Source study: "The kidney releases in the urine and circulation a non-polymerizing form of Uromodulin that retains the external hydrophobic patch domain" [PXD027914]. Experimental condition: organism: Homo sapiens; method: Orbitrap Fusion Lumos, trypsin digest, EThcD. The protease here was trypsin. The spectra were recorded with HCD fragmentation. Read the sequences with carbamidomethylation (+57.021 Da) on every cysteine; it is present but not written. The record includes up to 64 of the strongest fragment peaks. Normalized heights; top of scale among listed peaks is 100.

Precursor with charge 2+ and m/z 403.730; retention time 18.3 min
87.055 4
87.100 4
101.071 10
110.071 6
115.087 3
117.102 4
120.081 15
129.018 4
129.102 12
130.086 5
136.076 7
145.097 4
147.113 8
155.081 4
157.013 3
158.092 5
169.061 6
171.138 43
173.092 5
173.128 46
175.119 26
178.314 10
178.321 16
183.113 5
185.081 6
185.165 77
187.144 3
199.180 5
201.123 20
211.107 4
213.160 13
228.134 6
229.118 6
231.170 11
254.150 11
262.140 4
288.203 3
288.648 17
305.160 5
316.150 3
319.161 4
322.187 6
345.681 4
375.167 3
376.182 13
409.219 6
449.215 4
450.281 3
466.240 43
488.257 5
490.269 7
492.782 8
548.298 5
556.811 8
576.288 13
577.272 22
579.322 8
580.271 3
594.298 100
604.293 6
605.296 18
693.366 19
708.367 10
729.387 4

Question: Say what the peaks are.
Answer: {"175.119": "y1+ +R", "322.187": "y2+ +F", "409.219": "y3+ +S", "466.240": "y4+ +G", "594.298": "y5+ +Q", "693.366": "y6+ +V", "213.160": "b2+ +LV", "158.092": "y1-NH3+", "305.160": "y2-NH3+", "449.215": "y4-NH3+", "576.288": "y5-H2O+", "577.272": "y5-NH3+", "288.648": "y5-H2O++", "185.165": "a2+", "228.134": "internal VQ", "101.071": "immonium Q", "120.081": "immonium F"}

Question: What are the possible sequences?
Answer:
1. LVQGSFR [99%]
Likely co-fragmented peptide: SLDIGGDK [z=2] - y1+ 147.113, b2+ 201.123, y2+ 262.140, b3+ 316.150, y3+ 319.161, y4+ 376.182, y6+ 604.293